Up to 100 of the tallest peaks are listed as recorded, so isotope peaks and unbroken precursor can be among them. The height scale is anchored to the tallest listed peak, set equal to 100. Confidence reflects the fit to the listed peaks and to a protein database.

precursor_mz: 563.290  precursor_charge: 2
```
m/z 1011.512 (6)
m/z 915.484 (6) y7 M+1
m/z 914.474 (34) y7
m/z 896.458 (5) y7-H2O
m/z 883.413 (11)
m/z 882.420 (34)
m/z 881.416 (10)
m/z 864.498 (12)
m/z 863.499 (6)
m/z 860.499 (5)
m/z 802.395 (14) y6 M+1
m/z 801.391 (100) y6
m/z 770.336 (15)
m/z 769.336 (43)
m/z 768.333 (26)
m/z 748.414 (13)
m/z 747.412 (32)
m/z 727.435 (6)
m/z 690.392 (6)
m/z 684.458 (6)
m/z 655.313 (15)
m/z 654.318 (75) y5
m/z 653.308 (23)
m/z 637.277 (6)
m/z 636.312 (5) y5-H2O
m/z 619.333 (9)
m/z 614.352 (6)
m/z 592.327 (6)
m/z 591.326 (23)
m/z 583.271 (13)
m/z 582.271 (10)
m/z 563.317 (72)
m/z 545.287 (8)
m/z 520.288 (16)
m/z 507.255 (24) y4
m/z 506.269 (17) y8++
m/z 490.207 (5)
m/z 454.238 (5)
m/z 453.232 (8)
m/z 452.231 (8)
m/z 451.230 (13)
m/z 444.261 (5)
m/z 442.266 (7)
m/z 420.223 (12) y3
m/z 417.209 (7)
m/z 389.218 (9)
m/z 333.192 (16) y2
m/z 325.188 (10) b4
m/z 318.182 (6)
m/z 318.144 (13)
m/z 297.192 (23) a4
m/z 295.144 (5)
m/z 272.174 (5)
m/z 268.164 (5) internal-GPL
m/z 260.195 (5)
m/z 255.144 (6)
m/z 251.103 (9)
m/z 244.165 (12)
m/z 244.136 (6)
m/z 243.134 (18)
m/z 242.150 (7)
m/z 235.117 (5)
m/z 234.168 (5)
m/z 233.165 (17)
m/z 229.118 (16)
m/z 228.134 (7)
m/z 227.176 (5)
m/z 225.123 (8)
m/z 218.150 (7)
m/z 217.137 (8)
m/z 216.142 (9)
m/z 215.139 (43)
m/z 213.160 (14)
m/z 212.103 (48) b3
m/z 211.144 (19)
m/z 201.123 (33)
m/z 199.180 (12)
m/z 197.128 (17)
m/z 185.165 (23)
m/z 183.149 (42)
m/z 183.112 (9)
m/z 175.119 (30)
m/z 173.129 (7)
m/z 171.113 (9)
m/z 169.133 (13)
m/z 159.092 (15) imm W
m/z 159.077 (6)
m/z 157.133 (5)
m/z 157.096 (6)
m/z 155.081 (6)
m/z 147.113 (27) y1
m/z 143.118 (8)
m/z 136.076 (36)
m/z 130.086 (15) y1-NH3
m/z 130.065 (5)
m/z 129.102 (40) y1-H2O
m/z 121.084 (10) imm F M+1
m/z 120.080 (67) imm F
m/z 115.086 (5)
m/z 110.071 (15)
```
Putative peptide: GGPLFFSSWK, secure
Modified residues: none
Explained intensity: 35%
Backbone bonds with an ion: 8 of 9
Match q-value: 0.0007

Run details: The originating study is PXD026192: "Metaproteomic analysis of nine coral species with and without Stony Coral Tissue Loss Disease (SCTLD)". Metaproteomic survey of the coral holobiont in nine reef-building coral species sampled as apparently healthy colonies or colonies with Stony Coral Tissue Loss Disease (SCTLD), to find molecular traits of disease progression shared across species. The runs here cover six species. Sample conditions: organism: Dichocoenia stokesii; material: coral nubbin (tissue with skeleton). Enzyme: trypsin. The measurements were made on Orbitrap Fusion Lumos.